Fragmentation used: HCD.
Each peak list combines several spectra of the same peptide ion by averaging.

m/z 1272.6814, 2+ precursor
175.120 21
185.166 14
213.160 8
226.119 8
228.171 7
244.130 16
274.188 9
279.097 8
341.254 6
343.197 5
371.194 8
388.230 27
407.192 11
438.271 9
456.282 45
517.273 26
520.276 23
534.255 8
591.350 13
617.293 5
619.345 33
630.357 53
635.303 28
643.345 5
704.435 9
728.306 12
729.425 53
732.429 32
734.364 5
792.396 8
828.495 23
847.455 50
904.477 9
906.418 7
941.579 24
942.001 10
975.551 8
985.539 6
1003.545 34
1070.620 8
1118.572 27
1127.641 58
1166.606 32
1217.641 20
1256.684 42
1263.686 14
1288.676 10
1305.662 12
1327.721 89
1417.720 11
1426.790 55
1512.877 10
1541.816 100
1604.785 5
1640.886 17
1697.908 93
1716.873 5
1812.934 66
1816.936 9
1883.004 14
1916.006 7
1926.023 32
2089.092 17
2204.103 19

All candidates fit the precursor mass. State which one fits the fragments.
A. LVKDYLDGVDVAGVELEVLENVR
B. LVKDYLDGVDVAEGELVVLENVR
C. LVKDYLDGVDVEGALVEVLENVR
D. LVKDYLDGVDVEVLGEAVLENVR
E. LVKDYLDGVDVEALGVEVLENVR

Option B.

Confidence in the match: 99%
Fragment annotation: 175.120: y1 | 274.188: y2 | 388.230: y3 | 517.273: y4 | 630.357: y5 | 729.425: y6 | 828.495: y7 | 941.579: y8 | 1070.620: y9 | 1127.641: y10 | 1256.684: y11 | 1327.721: y12 | 1426.790: y13 | 1541.816: y14 | 1640.886: y15 | 1697.908: y16 | 1812.934: y17 | 1926.023: y18 | 2089.092: y19 | 2204.103: y20 | 1166.606: y21^2 | 213.160: b2 | 341.254: b3 | 456.282: b4 | 619.345: b5 | 732.429: b6 | 847.455: b7 | 904.477: b8 | 1003.545: b9 | 1118.572: b10 | 1217.641: b11 | 1288.676: b12 | 1417.720: b13 | 1716.873: b16 | 438.271: b4-18 | 985.539: b9-18 | 185.166: a2 | 591.350: a5 | 704.435: a6 | 975.551: a9 | 1263.686: parent-18^2 | 228.171: internal VK | 244.130: internal KD | 279.097: internal DY | 343.197: internal VKD | 371.194: internal GVDV | 407.192: internal KDY | 520.276: internal KDYL